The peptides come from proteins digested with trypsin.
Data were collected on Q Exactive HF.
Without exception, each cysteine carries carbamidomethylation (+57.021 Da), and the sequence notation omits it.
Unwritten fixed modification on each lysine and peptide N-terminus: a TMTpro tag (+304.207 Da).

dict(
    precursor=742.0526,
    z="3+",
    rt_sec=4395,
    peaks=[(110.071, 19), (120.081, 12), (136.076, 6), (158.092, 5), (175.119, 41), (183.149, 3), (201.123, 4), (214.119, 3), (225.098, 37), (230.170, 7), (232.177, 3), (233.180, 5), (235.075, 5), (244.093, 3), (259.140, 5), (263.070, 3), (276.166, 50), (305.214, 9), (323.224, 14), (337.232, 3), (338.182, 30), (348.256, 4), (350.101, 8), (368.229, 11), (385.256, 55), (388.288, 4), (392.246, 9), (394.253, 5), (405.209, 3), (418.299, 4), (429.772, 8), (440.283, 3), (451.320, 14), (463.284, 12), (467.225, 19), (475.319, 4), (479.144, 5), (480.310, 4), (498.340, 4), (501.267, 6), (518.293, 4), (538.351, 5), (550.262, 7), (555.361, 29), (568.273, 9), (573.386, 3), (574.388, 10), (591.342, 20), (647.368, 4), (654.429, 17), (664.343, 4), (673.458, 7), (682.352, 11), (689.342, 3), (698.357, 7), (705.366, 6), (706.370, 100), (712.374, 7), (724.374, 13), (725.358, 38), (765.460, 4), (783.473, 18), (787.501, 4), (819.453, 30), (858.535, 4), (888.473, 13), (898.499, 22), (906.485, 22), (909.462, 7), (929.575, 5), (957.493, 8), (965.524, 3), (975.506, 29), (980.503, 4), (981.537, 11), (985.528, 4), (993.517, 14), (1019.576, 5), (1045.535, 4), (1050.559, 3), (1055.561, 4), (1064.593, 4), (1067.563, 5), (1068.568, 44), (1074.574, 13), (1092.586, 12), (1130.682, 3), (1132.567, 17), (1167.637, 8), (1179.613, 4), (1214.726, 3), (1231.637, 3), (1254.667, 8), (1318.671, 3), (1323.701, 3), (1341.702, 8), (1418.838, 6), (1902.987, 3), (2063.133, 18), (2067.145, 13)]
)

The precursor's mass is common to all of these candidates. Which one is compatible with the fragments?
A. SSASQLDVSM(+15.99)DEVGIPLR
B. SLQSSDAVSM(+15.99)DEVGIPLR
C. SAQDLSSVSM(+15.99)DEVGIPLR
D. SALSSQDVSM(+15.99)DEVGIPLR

Candidate C. Matched b and y ion counts: 14 for A, 14 for B, 20 for C and 15 for D.

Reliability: 0.99
Fragment annotation:
158.092: y1-NH3
175.119: y1
201.123: LS internal
235.075: SM(+15.99) internal
244.093: QD internal
263.070: M(+15.99)D internal
305.214: tag ion
350.101: SM(+15.99)D internal
368.229: y3-NH3
385.256: y3
392.246: b1
463.284: b2
479.144: SM(+15.99)DE internal
498.340: y4
555.361: y5
591.342: b3
654.429: y6
689.342: b4-NH3
706.370: b4
765.460: y7-H2O
783.473: y7
819.453: b5
888.473: b6-H2O
898.499: y8
906.485: b6
965.524: a7
975.506: b7-H2O
981.537: y9-CH4SO
993.517: b7
1045.535: y9
1064.593: a8
1068.568: y10-CH4SO
1074.574: b8-H2O
1092.586: b8
1132.567: y10
1167.637: y11-CH4SO
1179.613: b9
1231.637: y11
1254.667: y12-CH4SO
1318.671: y12
1341.702: y13-CH4SO